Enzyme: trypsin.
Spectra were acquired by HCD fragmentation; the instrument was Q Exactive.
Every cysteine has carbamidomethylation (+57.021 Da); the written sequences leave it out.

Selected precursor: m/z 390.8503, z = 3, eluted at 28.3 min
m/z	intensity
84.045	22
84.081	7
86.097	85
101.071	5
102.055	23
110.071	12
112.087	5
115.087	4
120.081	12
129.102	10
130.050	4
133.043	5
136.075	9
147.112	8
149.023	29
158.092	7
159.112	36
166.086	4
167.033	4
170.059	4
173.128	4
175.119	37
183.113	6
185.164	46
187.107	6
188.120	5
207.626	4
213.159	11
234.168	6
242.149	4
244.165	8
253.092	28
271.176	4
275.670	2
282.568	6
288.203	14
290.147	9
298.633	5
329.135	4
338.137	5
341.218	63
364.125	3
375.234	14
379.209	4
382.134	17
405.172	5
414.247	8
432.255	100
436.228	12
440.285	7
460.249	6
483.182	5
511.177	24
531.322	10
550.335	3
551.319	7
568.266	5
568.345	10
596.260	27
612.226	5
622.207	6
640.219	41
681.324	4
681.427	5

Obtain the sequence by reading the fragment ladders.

The uncharged mass of the precursor at m/z 390.8503 (3+) is 1169.529 Da.

y-ion ladder, read starting at the C-terminus, from H2O plus a proton (19.018):
y1 175.119: +156.101 = R
y2 288.203: +113.084 = L/I
y3 375.234: +87.031 = S
y4 432.255: +57.021 = G
y5 531.322: +99.067 = V
MH+ - last y ion: 639.21 = an open gap

Take a proton (1.007) as the start and read the b series from the N-terminus:
b2 253.092: +252.085 = a gap consistent with D + H
b3 382.134: +129.042 = E
b4 511.177: +129.043 = E
b5 640.219: +129.042 = E

So far the sequence reads <252.085>EEEVGSLR, with masses in place of the unread parts. L stands for leucine or isoleucine, which have the same mass.

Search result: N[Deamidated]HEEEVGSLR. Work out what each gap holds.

Gap 252.085 -> N[Deamidated]H (252.086)
Its calculated mass is 1169.531 Da, and the precursor gives 1169.529.

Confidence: 99%
Identified fragments:
175.119: y1
288.203: y2
375.234: y3
188.120: y3++
432.255: y4
531.322: y5
253.092: b2
382.134: b3
511.177: b4
640.219: b5
158.092: y1-NH3
271.176: y2-NH3
414.247: y4-H2O
207.626: y4-H2O++
364.125: b3-H2O
622.207: b5-H2O
483.182: a4
612.226: a5
84.045: Imm-E-H2O
86.097: Imm-L/I
102.055: Imm-E
110.071: Imm-H
112.087: Imm-R-NH3